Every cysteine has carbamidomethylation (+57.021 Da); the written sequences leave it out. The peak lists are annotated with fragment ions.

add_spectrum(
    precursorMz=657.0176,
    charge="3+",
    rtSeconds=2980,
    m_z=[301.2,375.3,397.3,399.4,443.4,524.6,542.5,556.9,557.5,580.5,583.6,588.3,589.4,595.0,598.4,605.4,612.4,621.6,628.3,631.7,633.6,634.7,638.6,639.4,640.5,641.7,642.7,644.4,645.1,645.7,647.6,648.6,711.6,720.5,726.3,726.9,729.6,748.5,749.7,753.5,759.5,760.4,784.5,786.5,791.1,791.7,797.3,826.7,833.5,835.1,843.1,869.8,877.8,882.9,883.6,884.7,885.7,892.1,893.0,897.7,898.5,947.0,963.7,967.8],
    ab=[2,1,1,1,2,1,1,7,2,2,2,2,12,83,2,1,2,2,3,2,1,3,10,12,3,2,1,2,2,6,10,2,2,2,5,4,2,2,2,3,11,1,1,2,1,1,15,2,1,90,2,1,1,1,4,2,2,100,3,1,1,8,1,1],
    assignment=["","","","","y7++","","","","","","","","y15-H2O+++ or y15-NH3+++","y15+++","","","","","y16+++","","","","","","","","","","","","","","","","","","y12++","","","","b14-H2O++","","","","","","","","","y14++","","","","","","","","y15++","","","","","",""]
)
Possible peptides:
#1 SVNPNELNTDK(+8)PSMLK(+8)R(+10)	0.99
Modified residues: a heavy SILAC label on K11, a heavy SILAC label on K16 and a heavy SILAC label on R17
Formula: C63[13C]18H139N17[15N]8O28S
Theoretical neutral mass: 1968.0309 Da
Share of listed intensity explained: 66%
Backbone bonds with an ion: 5 of 16
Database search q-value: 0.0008
Source protein: TelA-like protein SAV1406 (SAV1406, P60107)
Taxon: Staphylococcus aureus
Precursor neutral mass: 1968.031 Da

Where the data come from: This sample is of Staphylococcus aureus subsp. aureus str. Newman origin. The proteins had been digested by trypsin. Fragmentation technique: CID. MS2 resolution: low (0.5 m/z tolerance).